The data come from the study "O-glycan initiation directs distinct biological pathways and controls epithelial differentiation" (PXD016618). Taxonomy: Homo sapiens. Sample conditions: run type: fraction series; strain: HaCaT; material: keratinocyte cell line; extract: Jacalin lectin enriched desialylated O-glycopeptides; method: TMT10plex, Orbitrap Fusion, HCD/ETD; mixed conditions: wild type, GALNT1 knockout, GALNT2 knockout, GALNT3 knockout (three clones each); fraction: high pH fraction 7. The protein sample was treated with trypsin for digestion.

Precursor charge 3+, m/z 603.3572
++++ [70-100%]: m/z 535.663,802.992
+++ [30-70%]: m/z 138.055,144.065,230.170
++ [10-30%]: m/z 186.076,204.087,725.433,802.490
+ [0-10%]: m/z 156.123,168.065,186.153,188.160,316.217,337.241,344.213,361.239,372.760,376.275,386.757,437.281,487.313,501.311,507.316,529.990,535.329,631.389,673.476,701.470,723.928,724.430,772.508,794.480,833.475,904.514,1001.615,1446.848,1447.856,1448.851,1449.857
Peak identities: [(376.275, "y1 +K(+229.16)"), (507.316, "y2 +M"), (833.475, "y5 +TQP"), (904.514, "y6 +A"), (631.389, "y7++ +K(+229.16)"), (344.213, "b1 +(+229.16)-N"), (701.470, "b2 +K(+229.16)"), (772.508, "b3 +A"), (386.757, "b3++"), (437.281, "b4++ +T"), (1001.615, "b5 +Q"), (501.311, "b5++"), (316.217, "a1"), (673.476, "a2"), (138.055, "HexNAc fragment oxonium"), (144.065, "HexNAc fragment oxonium"), (168.065, "HexNAc-2H2O oxonium"), (186.076, "HexNAc-H2O oxonium"), (204.087, "HexNAc oxonium"), (535.663, "Y0+++"), (802.992, "Y0++"), (230.170, "whole tag")]
Likeliest peptide: (+229.16)-NK(+229.16)AT(+203.08)QPMK(+229.16)
Confidence in the match: fairly confident
Modified residues: a TMT 6/10/11-plex tag on the N-terminus, a TMT 6/10/11-plex tag on K2, O-linked sugar of composition HexNAc1 on T4 and a TMT 6/10/11-plex tag on K8; Molecular formula: C70[13C]12H141N16[15N]3O23S; Precursor error: +0.9 ppm; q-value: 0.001